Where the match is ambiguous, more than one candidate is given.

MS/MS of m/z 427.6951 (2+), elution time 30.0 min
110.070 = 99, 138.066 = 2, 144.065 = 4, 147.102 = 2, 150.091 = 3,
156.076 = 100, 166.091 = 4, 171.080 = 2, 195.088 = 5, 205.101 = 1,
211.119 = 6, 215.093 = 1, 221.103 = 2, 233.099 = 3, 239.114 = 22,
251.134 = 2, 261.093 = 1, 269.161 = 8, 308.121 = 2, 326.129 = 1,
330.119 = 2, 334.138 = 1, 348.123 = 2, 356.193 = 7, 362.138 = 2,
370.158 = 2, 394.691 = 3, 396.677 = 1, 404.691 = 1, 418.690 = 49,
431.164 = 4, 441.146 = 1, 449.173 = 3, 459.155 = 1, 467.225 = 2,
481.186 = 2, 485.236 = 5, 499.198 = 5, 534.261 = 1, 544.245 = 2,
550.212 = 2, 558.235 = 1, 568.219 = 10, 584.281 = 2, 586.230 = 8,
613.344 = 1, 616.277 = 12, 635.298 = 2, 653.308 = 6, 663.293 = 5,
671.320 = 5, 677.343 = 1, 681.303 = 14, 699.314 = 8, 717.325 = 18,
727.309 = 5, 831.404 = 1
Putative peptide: HTMESLH - 0.99
PTMs: none | Elemental formula: C35H55N11O12S | Monoisotopic mass: 853.3752 Da | Mass error: +0.5 ppm | Explained intensity: 84% | Bond coverage: 6 of 6 | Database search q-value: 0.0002 | Order not fixed by the main ion series: none
Annotation: imm(H) 110.070; y1-H2O 138.066; y1 156.076; a2 211.119; b2-H2O 221.103; b2 239.114; int(ME) 261.093; y2 269.161; int(MES) 348.123; y3 356.193; int(TME) 362.138; b3 370.158; parent-H2O++ 418.690; int(TMES) 449.173; y4-H2O 467.225; b4-H2O 481.186; y4 485.236; b4 499.198; a5 558.235; b5-H2O 568.219; b5 586.230; y5 616.277; a6 671.320; b6-H2O 681.303; b6 699.314; y6 717.325

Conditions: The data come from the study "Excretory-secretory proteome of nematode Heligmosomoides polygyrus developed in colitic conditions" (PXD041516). The biological material was derived from Heligmosomoides polygyrus bakeri. Sample conditions: material: excretory-secretory products; time: L4 stage (6 days post infection). Digestion protease: trypsin. The mass spectrometer used for acquisition was LTQ Orbitrap Elite.